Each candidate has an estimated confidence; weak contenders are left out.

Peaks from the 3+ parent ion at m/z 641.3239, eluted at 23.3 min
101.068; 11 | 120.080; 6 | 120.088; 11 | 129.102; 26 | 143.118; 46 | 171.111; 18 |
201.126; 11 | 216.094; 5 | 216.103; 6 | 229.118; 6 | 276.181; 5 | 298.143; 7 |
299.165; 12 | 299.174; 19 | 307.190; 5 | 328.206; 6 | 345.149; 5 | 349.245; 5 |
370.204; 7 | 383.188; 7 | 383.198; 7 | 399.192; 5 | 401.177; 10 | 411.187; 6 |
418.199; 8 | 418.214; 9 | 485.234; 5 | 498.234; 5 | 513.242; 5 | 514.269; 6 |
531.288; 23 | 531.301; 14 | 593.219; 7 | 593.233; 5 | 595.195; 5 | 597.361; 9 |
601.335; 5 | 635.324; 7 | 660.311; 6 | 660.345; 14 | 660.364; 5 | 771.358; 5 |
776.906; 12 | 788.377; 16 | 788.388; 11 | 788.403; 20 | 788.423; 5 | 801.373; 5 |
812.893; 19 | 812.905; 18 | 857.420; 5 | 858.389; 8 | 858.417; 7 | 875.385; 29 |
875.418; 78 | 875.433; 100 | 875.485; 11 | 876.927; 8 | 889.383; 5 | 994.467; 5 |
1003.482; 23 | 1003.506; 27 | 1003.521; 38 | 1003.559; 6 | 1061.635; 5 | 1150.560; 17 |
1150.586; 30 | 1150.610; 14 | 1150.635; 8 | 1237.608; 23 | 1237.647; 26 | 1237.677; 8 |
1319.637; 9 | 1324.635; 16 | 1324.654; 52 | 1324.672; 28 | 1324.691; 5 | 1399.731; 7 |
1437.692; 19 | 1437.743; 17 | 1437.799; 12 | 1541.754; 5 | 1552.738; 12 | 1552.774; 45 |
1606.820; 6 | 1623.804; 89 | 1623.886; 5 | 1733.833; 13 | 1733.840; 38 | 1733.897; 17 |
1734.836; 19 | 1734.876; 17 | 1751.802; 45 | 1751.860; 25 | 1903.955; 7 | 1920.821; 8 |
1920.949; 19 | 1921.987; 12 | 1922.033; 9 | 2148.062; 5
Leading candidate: GLQADLSSFKSQELNER
Probability correct: 0.99
Other candidates: nothing close
Elemental formula: C81H132N24O30
Calculated mass: 1920.9541 Da
Precursor error: -2.2 ppm
Cleavages seen: 13 of 16
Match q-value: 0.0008
Source protein: Low affinity immunoglobulin epsilon Fc receptor (FCER2, P06734)
Protein's organism: Homo sapiens
Precursor neutral mass: 1920.950 Da
Residues the ladder does not order: G1-L2, N15-R17
Marked peaks: 418.199 is y3+ | 531.288 is y4+ | 660.345 is y5+ | 788.388 is y6+ | 875.418 is y7+ | 1003.521 is y8+ | 1150.586 is y9+ | 1237.608 is y10+ | 1324.654 is y11+ | 1437.743 is y12+ | 1552.774 is y13+ | 776.906 is y13++ | 1623.804 is y14+ | 1751.860 is y15+ | 171.111 is b2+ | 299.174 is b3+ | 370.204 is b4+ | 485.234 is b5+ | 401.177 is y3-NH3+ | 514.269 is y4-NH3+ | 771.358 is y6-NH3+ | 857.420 is y7-H2O+ | 858.389 is y7-NH3+ | 1606.820 is y14-NH3+ | 1733.840 is y15-H2O+ | 1734.836 is y15-NH3+ | 801.373 is b15-NH3++ | 143.118 is a2+ | 635.324 is prec-H2O+++ | 1921.987 is prec+ | 201.126 is int. LS | 216.094 is int. SQ | 229.118 is int. DL | 101.068 is Imm-Q | 120.080 is Imm-F

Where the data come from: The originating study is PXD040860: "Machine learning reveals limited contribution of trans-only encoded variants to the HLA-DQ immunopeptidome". This one is from Homo sapiens. Recorded for this sample: run type: fraction series; strain: IHW09100; material: HLA-homozygous B lymphoblastoid cells; medium: RPMI with 15% fetal bovine serum and sodium pyruvate; extract: HLA-DQ-bound peptides (SPVL3 antibody affinity eluate); fraction: RP-HPLC fraction 21. No protease was added before measurement. Instrument | TripleTOF 5600.